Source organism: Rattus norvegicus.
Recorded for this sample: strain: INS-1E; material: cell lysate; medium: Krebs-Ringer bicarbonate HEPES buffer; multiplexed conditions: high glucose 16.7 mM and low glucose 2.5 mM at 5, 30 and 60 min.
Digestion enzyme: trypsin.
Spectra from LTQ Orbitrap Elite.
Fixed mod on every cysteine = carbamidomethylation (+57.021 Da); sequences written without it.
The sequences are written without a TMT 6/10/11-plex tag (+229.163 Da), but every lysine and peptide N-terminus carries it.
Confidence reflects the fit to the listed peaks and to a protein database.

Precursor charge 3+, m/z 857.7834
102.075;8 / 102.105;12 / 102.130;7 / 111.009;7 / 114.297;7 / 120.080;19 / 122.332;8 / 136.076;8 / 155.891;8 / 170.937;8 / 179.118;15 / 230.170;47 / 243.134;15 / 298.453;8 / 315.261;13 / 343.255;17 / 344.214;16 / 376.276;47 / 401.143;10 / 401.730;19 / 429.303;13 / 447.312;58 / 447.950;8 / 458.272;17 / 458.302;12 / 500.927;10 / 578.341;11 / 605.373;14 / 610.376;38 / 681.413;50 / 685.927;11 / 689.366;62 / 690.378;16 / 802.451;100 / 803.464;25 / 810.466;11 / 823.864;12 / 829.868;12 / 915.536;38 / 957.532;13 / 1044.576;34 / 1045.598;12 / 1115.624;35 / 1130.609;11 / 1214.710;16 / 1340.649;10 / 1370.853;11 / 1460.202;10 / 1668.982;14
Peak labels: 376.276 [y1 +K] | 447.312 [y2 +A] | 610.376 [y3 +Y] | 681.413 [y4 +A] | 957.532 [y6 +FE] | 689.366 [b4] | 802.451 [b5 +L] | 915.536 [b6 +I] | 1044.576 [b7 +E] | 1115.624 [b8 +A] | 429.303 [y2-H2O] | 243.134 [int(IE)] | 401.143 [int(NNGD)] | 120.080 [imm(F)] | 136.076 [imm(Y)] | 230.170 [cleaved tag]
Putative peptide: TTEQLIEAVNNGDFEAYAK (confidence 99%)
Modifications: only the fixed ones | Formula: C108[13C]8H181N25[15N]2O38 | Theoretical neutral mass: 2570.3270 Da | Precursor mass error: +0.5 ppm | Intensity explained: 60% | Cleavages seen: 10 of 18 | Protein: Calcium/calmodulin-dependent protein kinase type II subunit beta (Camk2b, P08413) | Location: 417-435 | Precursor neutral mass: 2570.328 Da | Residues the ladder does not order: T1-Q4, V9-D13, F14-E15